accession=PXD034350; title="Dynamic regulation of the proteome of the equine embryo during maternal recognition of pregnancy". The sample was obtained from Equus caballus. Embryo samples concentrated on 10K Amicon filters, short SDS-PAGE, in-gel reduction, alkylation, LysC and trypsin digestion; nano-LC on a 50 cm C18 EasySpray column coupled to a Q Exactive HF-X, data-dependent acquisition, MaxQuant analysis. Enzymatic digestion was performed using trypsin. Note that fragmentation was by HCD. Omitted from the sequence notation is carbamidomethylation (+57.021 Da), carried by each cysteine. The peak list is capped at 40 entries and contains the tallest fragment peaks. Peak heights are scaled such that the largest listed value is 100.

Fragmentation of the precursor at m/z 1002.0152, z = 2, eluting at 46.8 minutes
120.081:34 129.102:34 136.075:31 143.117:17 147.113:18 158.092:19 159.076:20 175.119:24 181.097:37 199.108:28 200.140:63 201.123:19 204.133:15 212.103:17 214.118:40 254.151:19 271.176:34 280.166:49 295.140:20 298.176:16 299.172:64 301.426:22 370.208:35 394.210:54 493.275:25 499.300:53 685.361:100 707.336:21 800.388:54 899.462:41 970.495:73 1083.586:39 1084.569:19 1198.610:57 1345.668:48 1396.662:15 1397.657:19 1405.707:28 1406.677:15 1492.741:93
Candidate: no reliable match